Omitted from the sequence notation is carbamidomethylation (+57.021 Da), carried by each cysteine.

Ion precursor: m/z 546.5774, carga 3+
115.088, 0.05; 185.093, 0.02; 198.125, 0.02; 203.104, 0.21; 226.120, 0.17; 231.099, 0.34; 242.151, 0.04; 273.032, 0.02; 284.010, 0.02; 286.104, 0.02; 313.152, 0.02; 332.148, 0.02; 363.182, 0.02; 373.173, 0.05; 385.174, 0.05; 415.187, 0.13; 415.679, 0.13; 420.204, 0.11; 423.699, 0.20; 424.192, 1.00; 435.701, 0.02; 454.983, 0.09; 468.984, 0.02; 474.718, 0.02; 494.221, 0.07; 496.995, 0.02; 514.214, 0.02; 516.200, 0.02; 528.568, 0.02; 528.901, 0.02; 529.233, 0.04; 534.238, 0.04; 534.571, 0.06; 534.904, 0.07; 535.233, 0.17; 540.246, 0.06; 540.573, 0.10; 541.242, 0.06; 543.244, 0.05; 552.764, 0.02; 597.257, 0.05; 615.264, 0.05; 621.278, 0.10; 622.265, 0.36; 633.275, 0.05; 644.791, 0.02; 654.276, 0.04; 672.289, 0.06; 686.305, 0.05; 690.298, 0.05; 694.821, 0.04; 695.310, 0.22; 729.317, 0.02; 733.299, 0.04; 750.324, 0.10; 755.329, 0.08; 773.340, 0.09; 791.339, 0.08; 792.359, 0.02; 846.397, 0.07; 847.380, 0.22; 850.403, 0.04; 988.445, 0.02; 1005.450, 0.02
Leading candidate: TETDSVGTPQSN[Deamidated]GGMR [almost certain, 99%]
Molecular formula: C63H104N20O29S; Calculated mass: 1636.6999 Da; Error: +6.4 ppm; Bond coverage: 11 of 15; Protein's organism: Homo sapiens; Residues whose order the peaks leave open: T1-E2, D4-S5, G14-R16
Fragment matches: {"198.125": "internal PQ-CO", "203.104": "a2", "226.120": "internal PQ", "231.099": "b2", "313.152": "internal PQS", "332.148": "b3", "363.182": "y3", "415.187": "y8-H2O++", "415.679": "y8-NH3++", "420.204": "y4", "424.192": "y8++", "474.718": "y9++", "494.221": "y10-H2O++", "516.200": "b5-H2O", "535.233": "y5", "540.573": "prec-H2O+++", "552.764": "y11++", "615.264": "b6-H2O", "622.265": "y6", "633.275": "b6", "644.791": "y13-H2O++", "672.289": "b7-H2O", "690.298": "b7", "695.310": "y14-H2O++", "733.299": "y7-NH3", "750.324": "y7", "773.340": "b8-H2O", "791.339": "b8", "847.380": "y8", "1005.450": "y10"}

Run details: This one is from Homo sapiens. Digestion was done with trypsin. Fragmentation type: HCD.